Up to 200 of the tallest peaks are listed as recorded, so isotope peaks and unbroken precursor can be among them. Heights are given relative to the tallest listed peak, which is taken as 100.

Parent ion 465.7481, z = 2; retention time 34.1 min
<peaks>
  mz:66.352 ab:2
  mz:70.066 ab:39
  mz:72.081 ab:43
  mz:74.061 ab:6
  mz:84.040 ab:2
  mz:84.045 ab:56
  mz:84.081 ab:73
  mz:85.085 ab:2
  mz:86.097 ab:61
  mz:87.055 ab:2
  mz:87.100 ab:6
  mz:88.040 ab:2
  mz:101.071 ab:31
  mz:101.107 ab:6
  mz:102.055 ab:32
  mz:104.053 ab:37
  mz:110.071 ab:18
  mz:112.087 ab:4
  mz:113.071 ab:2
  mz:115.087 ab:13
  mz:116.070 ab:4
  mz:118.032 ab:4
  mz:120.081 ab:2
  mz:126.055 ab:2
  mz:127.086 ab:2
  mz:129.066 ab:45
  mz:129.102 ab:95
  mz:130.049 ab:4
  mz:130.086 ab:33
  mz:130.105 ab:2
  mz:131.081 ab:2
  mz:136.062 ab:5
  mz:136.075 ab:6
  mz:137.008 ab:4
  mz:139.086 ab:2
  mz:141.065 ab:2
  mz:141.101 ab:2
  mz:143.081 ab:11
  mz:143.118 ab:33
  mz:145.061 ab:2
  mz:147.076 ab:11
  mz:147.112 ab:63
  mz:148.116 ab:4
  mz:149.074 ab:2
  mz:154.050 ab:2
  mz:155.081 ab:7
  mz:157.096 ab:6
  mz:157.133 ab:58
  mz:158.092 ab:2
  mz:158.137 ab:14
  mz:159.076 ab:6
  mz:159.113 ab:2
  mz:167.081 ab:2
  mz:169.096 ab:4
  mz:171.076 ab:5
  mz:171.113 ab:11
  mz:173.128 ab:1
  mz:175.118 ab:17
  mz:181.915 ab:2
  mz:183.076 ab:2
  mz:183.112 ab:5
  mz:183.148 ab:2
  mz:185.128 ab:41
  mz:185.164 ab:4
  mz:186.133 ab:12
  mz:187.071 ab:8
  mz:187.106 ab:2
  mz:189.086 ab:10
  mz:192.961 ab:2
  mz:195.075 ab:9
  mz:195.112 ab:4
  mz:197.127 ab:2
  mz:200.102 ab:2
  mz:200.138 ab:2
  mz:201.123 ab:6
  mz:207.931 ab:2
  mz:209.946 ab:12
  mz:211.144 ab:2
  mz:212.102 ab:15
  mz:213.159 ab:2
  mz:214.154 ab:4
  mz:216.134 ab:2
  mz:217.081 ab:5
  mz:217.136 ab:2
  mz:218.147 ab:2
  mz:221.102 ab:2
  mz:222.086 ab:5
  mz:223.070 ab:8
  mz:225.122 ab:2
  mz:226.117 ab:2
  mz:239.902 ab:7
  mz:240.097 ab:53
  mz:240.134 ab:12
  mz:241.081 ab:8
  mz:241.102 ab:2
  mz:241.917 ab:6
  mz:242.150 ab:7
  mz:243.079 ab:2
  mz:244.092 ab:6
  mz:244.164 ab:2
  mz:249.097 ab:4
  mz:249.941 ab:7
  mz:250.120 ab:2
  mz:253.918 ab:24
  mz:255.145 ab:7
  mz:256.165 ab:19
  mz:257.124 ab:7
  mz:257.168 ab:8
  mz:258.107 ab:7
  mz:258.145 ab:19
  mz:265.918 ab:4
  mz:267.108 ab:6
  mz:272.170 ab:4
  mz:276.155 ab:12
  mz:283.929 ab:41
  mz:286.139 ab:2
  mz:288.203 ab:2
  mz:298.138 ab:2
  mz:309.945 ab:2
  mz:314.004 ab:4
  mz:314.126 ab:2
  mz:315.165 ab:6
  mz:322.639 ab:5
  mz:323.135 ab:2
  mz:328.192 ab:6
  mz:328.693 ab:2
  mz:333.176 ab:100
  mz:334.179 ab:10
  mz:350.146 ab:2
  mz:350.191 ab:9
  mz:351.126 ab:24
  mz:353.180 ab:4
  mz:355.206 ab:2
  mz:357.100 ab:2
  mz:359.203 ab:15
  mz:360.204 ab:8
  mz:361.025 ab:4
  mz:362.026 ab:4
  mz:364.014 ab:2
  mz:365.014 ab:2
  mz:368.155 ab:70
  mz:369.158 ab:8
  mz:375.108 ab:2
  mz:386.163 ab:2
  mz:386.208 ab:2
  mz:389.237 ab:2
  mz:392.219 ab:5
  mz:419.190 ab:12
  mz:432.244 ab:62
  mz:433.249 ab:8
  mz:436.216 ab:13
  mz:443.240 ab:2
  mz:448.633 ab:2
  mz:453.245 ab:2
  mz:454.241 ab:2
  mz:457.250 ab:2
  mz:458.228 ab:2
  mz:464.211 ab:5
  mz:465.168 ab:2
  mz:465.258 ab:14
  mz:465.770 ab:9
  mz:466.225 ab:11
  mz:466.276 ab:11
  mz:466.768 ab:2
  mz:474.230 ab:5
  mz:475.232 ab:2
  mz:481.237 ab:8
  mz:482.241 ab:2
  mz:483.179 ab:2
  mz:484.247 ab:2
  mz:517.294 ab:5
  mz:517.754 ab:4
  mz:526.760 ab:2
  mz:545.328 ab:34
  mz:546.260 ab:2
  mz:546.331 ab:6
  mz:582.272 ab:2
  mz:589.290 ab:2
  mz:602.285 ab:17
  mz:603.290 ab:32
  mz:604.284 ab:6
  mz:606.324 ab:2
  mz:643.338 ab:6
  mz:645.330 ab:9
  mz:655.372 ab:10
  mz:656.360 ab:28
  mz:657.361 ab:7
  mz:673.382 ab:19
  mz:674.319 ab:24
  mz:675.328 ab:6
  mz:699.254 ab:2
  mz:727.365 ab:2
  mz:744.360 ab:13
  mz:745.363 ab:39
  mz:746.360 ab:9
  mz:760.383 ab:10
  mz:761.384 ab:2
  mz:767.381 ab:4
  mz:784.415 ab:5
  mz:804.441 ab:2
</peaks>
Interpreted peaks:
y1 147.112
y2 276.155
y3 333.176
y4 432.244
y5 545.328
y6 673.382
b2 258.107
b3 386.163
y1-H2O 129.102
y1-NH3 130.086
y2-H2O 258.145
y3-H2O 315.165
y6-H2O 655.372
y6-NH3 656.360
y6-H2O^2 328.192
y7-NH3 784.415
y7-H2O^2 392.219
b2-H2O 240.097
b2-NH3 241.081
b3-H2O 368.155
b4-H2O 481.237
a1 102.055
internal-VGE 286.139
immonium V 72.081
immonium E-H2O 84.045
immonium K-NH3 84.081
immonium L/I 86.097
immonium Q 101.071
immonium K 101.107
immonium K-NH3+i 85.085
immonium L/I+i 87.100
y1-H2O+i 130.105
y1+i 148.116
b2-H2O+i 241.102
y6-H2O^2+i 328.693
y3+i 334.179
b3-H2O+i 369.158
y4+i 433.249
b4-H2O+i 482.241
y5+i 546.331
y6-NH3+i 657.361
Rank 1: EQQLVGEK
Reliability: 99%
Modified residues: none | Formula: C39H67N11O15 | Share of listed intensity explained: 46% | Backbone bonds with an ion: 6 of 7 | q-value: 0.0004 | Precursor neutral mass: 929.482 Da

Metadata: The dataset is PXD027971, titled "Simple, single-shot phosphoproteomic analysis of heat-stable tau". The study covers Macaca mulatta and Rattus norvegicus. Conditions of this sample: material: dorsolateral prefrontal cortex; time: 19.5 years of age; age group: aged, low tau phosphorylation; extract: heat-stable fraction, total lysate (unenriched). Cleavage enzyme: trypsin. The peptides were measured on Q Exactive.